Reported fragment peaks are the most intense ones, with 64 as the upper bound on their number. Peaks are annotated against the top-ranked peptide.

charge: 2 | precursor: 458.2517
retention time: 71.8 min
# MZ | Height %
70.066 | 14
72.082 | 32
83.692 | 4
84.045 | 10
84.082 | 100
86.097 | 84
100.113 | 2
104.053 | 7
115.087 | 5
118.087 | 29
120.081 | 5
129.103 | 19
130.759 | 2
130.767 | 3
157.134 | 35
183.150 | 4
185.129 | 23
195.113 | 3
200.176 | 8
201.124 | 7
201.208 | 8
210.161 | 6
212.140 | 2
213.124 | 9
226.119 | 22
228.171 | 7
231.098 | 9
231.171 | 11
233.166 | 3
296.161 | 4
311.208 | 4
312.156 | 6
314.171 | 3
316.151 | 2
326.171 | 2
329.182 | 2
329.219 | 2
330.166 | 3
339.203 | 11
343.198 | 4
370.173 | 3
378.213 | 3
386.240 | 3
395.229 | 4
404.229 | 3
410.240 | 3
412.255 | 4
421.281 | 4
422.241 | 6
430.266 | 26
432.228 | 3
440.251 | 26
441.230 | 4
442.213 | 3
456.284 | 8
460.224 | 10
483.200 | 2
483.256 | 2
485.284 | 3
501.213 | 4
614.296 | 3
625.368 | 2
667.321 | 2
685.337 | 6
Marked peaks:
ion	m/z
y1 +V	118.087
y2 +L	231.171
y4 +PQ	456.284
b2 +AL	185.129
b5 +MGS	460.224
b7 +PQ	685.337
b5-H2O	442.213
b7-H2O	667.321
a2	157.134
a5	432.228
int PQ	226.119
int PQL	339.203
int GSPQ	370.173
imm P	70.066
imm V	72.082
imm Q-NH3	84.045
imm L/I	86.097
imm M	104.053
Matches:
1) ALMGSPQLV: 95%
Mods: none; Monoisotopic mass: 914.4895 Da; Error: -0.8 ppm; Intensity explained: 48%; Cleavages seen: 4 of 8; Species: Homo sapiens; Order not shown by the fragments: A1-L2, M3-S5, P6-Q7

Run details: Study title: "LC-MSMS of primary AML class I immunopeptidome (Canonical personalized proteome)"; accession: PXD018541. Origin (species): Homo sapiens. Sample details: material: leukemic blasts; clinical group: acute myeloid leukemia; extract: MHC class I peptides. Enzyme: none (no digestion step). The instrument used was Q Exactive HF.